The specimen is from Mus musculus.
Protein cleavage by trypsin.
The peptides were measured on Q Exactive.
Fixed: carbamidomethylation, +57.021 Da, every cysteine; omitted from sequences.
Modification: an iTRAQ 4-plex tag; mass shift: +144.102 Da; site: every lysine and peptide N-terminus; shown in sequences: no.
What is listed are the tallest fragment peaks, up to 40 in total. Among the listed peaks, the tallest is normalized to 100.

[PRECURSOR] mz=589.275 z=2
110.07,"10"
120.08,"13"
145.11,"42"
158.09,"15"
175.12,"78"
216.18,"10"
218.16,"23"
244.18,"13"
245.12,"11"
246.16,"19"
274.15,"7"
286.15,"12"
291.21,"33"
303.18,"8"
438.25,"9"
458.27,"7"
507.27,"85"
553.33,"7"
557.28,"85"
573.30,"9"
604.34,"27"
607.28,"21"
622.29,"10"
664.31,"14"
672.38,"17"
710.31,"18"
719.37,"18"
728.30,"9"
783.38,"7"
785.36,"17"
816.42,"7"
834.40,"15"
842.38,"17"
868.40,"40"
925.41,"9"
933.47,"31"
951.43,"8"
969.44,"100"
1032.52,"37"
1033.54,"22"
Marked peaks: y1 (175.12); y2 (303.18); y4 (507.27); y5 (622.29); y6 (785.36); b1 (246.16); b5 (728.30); y1-NH3 (158.09); y2-NH3 (286.15); y7-CH4SO (868.40); b4-CH4SO (607.28); b5-CH4SO (664.31); a1 (218.16); p-CH4SO(2+) (557.28); Imm-F (120.08); whole tag (145.11)
Best match: TM[Oxidation]YDGFQR
Probability correct: 99%
Modifications: oxidation on M2
Calculated mass: 1176.5355 Da
Matched intensity: 52%
Backbone bonds with an ion: 7 of 7
Protein match: Long-chain-fatty-acid--CoA ligase 1 (Acsl1, P41216)
Protein positions: 92-99
Taxon: Mus musculus
Neutral mass: 1176.535 Da